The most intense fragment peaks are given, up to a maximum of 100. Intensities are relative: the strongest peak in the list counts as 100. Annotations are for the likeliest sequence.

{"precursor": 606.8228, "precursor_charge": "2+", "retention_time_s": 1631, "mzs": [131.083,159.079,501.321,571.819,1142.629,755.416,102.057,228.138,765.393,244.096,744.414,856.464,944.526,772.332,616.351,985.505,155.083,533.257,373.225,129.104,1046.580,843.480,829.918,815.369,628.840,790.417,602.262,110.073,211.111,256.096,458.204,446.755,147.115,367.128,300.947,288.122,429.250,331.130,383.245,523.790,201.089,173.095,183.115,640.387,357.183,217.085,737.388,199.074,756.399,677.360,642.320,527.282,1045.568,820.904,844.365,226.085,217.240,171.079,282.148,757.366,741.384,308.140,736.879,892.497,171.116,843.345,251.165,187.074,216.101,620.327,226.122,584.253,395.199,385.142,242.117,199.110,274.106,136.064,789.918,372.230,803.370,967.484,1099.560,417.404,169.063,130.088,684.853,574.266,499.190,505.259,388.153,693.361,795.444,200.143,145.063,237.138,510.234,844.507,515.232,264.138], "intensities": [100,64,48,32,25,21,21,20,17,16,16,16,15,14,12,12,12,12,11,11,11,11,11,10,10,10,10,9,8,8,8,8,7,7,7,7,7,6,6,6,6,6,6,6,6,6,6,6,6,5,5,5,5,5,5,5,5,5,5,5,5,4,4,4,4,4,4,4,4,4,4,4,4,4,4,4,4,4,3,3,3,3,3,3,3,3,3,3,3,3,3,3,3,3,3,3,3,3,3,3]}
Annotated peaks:
147.12	y(1) +K
383.25	y(3) +HV
640.39	y(6) +GTV
755.42	y(7) +N(deam)
856.46	y(8) +T
985.51	y(9) +E
1099.56	y(10) +N
228.14	b(2) +LN
357.18	b(3) +E
129.10	y(1)-H2O
130.09	y(1)-NH3
211.11	b(2)-NH3
200.14	a(2)
102.06	imm E
110.07	imm H
Top candidate: LNETN(deam)GTVHVK - strong
Mods: deamidation on N5; Precursor mass error: +13.5 ppm; Matched intensity: 17%; Bond coverage: 7 of 10; Protein match: Dihydroorotase (pyrC, A0A9Q3XU63); Observed mass: 1211.631 Da; Order not shown by the fragments: G6-V8, H9-V10

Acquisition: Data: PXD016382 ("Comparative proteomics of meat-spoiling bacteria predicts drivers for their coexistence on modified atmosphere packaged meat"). Proteolysis: trypsin. The instrument was Q Exactive HF-X, and the fragmentation method was HCD.